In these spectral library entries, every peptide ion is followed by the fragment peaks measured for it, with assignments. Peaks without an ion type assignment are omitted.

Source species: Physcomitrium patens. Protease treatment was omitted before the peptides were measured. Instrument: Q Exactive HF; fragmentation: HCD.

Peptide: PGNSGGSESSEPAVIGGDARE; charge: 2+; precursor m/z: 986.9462
269.124 156 b3; 356.155 162 b4; 375.198 420 y3; 604.268 733 y6; 686.274 119 b8; 717.352 488 y7; 816.417 191 y8; 913.418 137 b20++; 971.366 154 b11-H2O; 977.940 502 precursor-H2O++
984.508 1000 y10; 989.377 469 b11; 1113.546 205 y11; 1200.579 222 y12; 1256.535 220 b14; 1287.612 301 y13; 1369.616 310 b15; 1416.656 143 y14; 1503.686 177 y15; 1560.708 110 y16
1598.683 215 b18; 1617.732 214 y17; 1704.766 127 y18
ID confidence: high, 99%

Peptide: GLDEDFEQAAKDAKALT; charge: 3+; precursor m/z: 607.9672
171.113 533 b2; 185.129 71 internal AL; 217.082 167 internal DE-CO; 229.118 55 internal LD; 233.150 89 y2; 235.108 76 internal DF-CO; 245.077 210 internal DE; 263.103 42 internal DF; 277.119 73 internal FE; 286.140 298 b3
360.104 283 internal DED; 392.145 62 internal EDF; 432.282 66 y4; 444.762 44 y9++; 503.319 81 y5; 507.173 65 internal DEDF; 508.791 74 y10++; 573.313 114 y11++; 618.346 68 y6; 646.846 255 y12++
695.354 57 y13-H2O++; 704.359 435 y13++; 746.440 82 y7; 759.874 90 y14-H2O++; 760.375 109 y14-NH3++; 768.880 269 y14++; 817.389 119 y15-H2O++; 817.478 131 y8; 826.394 1000 y15++; 888.514 148 y9
999.549 43 y10-NH3; 1016.571 97 y10; 1145.614 56 y11
ID confidence: high, 99%

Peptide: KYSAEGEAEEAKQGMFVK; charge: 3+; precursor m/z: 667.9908
246.181 113 y2; 247.144 110 internal FV; 274.156 65 b2-H2O; 275.139 66 b2-NH3; 292.166 120 b2; 393.250 78 y3; 454.756 122 y8++; 519.277 64 y9++; 579.277 65 b5; 581.313 173 y5
583.796 67 y10++; 619.318 136 y11++; 661.990 213 precursor-H2O+++; 662.318 676 precursor-NH3+++; 692.349 74 y6-NH3; 709.371 293 y6; 712.349 195 y13++; 739.845 66 b14++; 765.345 143 b7; 767.867 74 y14-H2O++
776.870 185 y14++; 805.366 85 b15++; 812.391 186 y15++; 836.379 191 b8; 837.466 187 y7; 855.906 1000 y16++; 878.895 75 b16++; 908.504 177 y8; 928.433 117 b17++; 937.437 925 y17++
965.422 145 b9; 1037.549 137 y9; 1094.467 187 b10; 1165.502 193 b11; 1237.624 97 y11; 1423.697 72 y13
ID confidence: high, 99%

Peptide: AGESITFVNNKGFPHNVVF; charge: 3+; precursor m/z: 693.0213
166.086 492 y1; 258.109 786 b3; 265.155 384 y2; 327.130 490 b4-H2O; 345.141 510 b4; 430.230 399 y7++; 440.214 639 b5-H2O; 448.231 360 internal PHNV; 686.363 334 y12++; 712.378 780 y6
759.896 352 y13++; 810.420 1000 y14++; 857.424 326 b16++; 866.960 385 y15++; 910.479 528 y16++; 916.470 349 y8; 1272.649 398 y11
ID confidence: high, 99%

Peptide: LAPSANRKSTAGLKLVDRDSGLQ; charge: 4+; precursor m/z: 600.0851
157.134 196 a2; 185.129 153 b2; 260.161 19 y2; 554.056 680 y21++++; 554.307 791 y21++++ iso1; 565.812 19 y10++; 571.815 25 y22++++; 572.066 45 y22++++ iso1; 572.317 25 y22++++ iso2; 675.343 23 y6
677.044 41 y19+++; 698.410 19 b14++; 706.054 124 y20+++; 713.396 31 b21+++; 738.405 1000 y21+++; 751.088 50 b22+++; 762.083 102 y22+++; 762.418 180 y22+++ iso1; 790.368 67 y7; 889.437 92 y8
1002.520 90 y9; 1069.583 16 b21++; 1130.611 20 y10
ID confidence: high, 98%

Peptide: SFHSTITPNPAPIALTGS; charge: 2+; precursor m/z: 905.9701
159.076 53 internal TG; 183.149 105 internal PI-CO; 211.144 98 internal PI; 212.103 105 internal PN; 215.139 84 internal TI; 246.109 100 y3-H2O; 264.119 117 y3; 282.181 416 internal API; 286.177 49 internal ALT; 359.193 57 y4-H2O
372.167 71 b3; 377.203 54 y4; 380.193 80 internal PNPA; 395.266 153 internal PIAL; 430.231 62 y5-H2O; 448.241 51 y5; 450.272 61 internal PAPIA; 459.199 60 b4; 493.241 47 b9++; 496.314 104 internal PIALT
541.768 118 b10++; 542.236 83 b5-H2O; 560.247 85 b5; 577.286 219 b11++; 625.813 149 b12++; 640.367 83 y7-H2O; 655.321 194 b6-H2O; 658.378 360 y7; 673.333 167 b6; 682.355 97 b13++
708.867 124 b14-H2O++; 717.873 194 b14++; 756.368 210 b7-H2O; 765.408 57 b15-H2O++; 774.379 334 b7; 826.468 126 y9; 985.474 316 b9; 1037.562 134 y11; 1125.569 73 a11; 1135.555 60 b11-H2O
1138.609 87 y12; 1153.563 1000 b11; 1363.699 156 b13; 1434.737 174 b14; 1547.822 111 b15
ID confidence: high, 99%